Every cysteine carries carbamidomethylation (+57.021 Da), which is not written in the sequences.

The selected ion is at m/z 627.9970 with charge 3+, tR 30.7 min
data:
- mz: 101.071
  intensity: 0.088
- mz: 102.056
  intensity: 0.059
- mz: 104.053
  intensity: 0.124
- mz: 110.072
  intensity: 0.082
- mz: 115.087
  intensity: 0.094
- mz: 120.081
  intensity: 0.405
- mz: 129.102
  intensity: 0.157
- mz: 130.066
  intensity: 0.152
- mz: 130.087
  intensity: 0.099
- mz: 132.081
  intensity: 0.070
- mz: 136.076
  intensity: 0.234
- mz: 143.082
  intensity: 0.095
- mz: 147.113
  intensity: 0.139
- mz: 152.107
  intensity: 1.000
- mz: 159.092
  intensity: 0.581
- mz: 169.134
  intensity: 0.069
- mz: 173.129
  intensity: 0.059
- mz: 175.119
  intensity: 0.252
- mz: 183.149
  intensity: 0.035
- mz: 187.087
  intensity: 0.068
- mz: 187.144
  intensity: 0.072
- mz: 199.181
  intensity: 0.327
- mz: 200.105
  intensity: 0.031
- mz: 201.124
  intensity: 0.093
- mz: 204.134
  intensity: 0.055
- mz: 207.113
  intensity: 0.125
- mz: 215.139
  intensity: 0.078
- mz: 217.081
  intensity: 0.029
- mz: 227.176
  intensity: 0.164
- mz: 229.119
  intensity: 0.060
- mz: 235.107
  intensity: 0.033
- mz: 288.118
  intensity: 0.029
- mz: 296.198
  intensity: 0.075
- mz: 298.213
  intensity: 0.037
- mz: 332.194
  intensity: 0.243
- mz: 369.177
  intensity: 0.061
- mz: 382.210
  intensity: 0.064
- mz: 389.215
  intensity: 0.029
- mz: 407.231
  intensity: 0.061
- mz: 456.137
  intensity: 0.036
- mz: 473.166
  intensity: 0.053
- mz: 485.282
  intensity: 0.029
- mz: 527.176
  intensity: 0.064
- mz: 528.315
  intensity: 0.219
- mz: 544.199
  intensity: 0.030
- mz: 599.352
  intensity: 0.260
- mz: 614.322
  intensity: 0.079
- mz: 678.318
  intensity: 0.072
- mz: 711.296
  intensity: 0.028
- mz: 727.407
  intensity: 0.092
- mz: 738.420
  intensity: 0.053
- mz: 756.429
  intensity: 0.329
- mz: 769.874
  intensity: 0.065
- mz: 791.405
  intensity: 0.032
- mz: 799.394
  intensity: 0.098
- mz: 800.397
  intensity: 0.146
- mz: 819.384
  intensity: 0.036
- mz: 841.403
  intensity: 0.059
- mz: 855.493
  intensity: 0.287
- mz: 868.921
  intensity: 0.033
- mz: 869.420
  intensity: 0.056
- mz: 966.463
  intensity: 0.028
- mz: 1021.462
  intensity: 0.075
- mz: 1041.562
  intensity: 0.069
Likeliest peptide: IIAADNGDAWVEVK[Crotonyl]GQK 99%
Precursor error: +3.2 ppm; Intensity explained: 39%; Backbone bonds with an ion: 9 of 16; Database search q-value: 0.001; Species: Escherichia coli; Stretches of unproven order: A4-G7, D8-A9, E12-V13, G15-Q16
Peak identities: imm(Q) at 101.071, imm(E) at 102.056, y1-18 at 129.102, y1-17 at 130.087, y1 at 147.113, imm(W) at 159.092, a2 at 199.181, b2 at 227.176, b3 at 298.213, y3 at 332.194, int. K[Crotonyl]GQ at 382.210, y4 at 528.315, y10^2+ at 614.322, y6-18 at 738.420, y6 at 756.429, b9 at 841.403, y7 at 855.493, y8 at 1041.562

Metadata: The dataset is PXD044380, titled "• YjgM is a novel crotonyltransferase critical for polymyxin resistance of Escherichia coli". The sample was obtained from Escherichia coli. Whole-cell protein digested with trypsin; crotonyl-lysine peptides enriched with anti-crotonyl resin; nanoLC on a 15 cm C18 column with a 40 min gradient; NSI Q Exactive Plus MS/MS. Conditions of this sample: material: whole-cell protein; genotype: wild type; extract: crotonyl-lysine peptide enrichment. Cleaved with trypsin. Ions fragmented via HCD.